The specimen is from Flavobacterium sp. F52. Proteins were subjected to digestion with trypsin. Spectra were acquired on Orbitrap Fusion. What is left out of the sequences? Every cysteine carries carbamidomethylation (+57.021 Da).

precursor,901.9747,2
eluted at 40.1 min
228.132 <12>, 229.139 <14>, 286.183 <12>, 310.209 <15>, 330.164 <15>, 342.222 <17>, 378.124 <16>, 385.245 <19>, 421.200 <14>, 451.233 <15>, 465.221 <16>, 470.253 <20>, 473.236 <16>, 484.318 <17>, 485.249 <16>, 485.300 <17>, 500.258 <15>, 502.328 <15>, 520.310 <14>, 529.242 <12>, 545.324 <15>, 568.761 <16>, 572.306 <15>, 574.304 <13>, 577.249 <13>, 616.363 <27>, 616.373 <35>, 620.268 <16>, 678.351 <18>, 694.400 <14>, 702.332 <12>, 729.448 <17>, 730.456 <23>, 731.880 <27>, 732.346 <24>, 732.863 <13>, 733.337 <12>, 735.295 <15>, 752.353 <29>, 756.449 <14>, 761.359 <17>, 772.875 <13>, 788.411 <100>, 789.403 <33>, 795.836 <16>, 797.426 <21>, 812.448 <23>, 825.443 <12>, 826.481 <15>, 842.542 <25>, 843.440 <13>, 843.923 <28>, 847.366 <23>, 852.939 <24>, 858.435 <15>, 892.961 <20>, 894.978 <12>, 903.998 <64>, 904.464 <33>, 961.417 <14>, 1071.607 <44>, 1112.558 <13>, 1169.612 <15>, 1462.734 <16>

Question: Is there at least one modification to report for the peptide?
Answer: None to report.

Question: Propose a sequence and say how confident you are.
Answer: VQIEMMNDILNQVKK (very strong)

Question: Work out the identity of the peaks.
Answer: b2 (228.132) | b4 (470.253) | y4-H2O (484.318) | y4-NH3 (485.300) | y4 (502.328) | y5 (616.373) | y6 (729.448) | y12++ (731.880) | b6 (732.346) | y13++ (788.411) | y7 (842.542) | y14-H2O++ (843.440) | y14-NH3++ (843.923) | parent-H2O++ (892.961) | b8 (961.417) | y9 (1071.607) | y12 (1462.734)

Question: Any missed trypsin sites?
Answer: Cleavage did not occur after K14; the total is 1.

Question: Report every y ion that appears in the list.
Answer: y4, y5, y6, y7, y9, y12 and y13.

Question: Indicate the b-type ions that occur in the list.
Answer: b2, b4, b6 and b8.